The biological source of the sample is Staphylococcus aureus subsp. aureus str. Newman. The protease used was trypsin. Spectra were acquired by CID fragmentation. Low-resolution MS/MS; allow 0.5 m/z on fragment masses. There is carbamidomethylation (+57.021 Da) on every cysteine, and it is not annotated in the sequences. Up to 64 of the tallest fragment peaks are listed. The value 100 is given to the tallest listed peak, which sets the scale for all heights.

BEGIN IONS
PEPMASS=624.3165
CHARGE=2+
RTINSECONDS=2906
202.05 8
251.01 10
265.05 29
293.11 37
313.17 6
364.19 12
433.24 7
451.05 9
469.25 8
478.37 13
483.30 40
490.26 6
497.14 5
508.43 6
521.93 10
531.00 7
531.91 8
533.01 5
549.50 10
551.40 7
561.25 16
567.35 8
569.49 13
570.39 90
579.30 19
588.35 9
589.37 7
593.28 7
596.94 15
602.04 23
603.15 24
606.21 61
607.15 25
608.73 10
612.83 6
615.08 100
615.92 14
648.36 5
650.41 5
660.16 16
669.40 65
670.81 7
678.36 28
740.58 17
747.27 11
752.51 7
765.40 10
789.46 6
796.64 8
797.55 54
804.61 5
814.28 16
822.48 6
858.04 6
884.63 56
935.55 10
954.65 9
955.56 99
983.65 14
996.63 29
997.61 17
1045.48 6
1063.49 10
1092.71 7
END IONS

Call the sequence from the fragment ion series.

The precursor is at m/z 624.3165, its charge is 2+, and its neutral mass is 1246.618 Da.

Series: y; read from: C-terminus; start: water plus a proton (19.018):
y2 313.17: +294.15 = a gap (could be F + F, or F + M(+15.99), or M + Y, or M(+15.99) + M(+15.99), in either order)
y4 483.30: +170.13 = a gap (could be A + V, or G + L/I, in either order)
y5 570.39: +87.09 = S
y6 669.40: +99.01 = V
y7 740.58: +71.18 = A
y8 797.55: +56.97 = G
y9 884.63: +87.08 = S
y10 955.56: +70.93 = A
Whole peptide (MH+) minus the last y ion: 292.07 = a gap (could be E + Y, in either order)

Stepping through the b ions from the N-terminus, beginning from a proton (1.007):
b2 293.11: +292.10 = a gap (could be E + Y, in either order)
b3 364.19: +71.08 = A
b? 579.30: +215.11 = a gap (could be K/Q + S, or N + T, in either order)
b? 678.36: +99.06 = V
b? 765.40: +87.04 = S
b? 822.48: +57.08 = G
b? 935.55: +113.07 = L/I
b? 1063.49: +127.94 = K/Q
From the final b ion to the full peptide (MH+, water subtracted): 166.13 = an open gap

That gives <292.10>ASGAVSGL(K/Q)<166.13>; these steps do not settle the rest. Mass does not tell L from I, so L stands for either.

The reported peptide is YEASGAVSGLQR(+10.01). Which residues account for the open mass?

The gap of 292.10 is YE, calculated 292.106.
The gap of 166.13 is R(+10.01), calculated 166.109.
Total: 1246.618 Da calculated, 1246.618 Da from the precursor.

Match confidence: high, 99%
Assigned peaks:
615.08,precursor-18^2
955.56,y10
570.39,y5
669.40,y6
884.63,y9
797.55,y8
483.30,y4
293.11,b2
265.05,a2
678.36,b7
579.30,b6
740.58,y7
561.25,b6-18
478.37,y10^2
364.19,b3
765.40,b8
935.55,b10
1063.49,b11
433.24,b4-18
313.17,y2
822.48,b9
490.26,b5-18
1045.48,b11-18
650.41,a7